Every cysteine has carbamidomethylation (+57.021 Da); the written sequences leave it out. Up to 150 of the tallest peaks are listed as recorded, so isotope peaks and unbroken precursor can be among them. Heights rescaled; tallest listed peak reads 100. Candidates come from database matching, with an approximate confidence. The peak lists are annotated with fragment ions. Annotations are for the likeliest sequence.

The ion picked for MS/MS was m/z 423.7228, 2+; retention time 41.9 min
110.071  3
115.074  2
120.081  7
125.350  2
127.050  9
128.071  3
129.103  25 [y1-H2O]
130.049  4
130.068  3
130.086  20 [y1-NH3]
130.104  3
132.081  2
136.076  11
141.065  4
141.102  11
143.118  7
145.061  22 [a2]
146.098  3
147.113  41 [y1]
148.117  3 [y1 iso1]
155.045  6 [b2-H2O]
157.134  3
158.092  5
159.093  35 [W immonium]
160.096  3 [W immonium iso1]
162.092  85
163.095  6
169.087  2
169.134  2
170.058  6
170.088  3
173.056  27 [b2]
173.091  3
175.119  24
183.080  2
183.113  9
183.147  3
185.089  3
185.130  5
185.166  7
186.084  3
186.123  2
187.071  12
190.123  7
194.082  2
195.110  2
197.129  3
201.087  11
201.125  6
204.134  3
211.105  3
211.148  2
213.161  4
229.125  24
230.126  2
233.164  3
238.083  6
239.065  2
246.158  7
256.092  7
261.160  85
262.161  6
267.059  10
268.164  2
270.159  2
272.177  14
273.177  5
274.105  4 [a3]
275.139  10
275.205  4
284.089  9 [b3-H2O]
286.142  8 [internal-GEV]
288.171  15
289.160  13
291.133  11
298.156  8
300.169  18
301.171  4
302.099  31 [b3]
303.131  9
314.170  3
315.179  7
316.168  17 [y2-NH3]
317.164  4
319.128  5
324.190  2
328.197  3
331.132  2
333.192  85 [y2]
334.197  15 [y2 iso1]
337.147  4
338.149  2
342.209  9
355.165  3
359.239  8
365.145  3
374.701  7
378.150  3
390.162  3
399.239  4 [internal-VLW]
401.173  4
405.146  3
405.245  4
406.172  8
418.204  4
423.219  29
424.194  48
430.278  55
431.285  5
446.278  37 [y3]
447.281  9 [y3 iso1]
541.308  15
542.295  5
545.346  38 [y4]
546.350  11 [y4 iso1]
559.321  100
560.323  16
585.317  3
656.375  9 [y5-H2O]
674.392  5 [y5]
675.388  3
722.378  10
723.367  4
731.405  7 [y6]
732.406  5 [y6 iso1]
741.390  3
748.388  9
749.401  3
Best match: DGEVLWK
Assignment confidence: 99%
PTMs: none
Calculated mass: 845.4283 Da
Bonds covered: 6 of 6
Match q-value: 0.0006
Precursor neutral mass: 845.431 Da

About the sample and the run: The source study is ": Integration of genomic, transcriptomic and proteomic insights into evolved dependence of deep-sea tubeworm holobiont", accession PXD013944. Experimental condition: organism: Paraescarpia echinospica with endosymbiont; material: trophosome; setting: deep-sea cold seep. The proteins underwent trypsin digestion. Spectrometer: LTQ Orbitrap.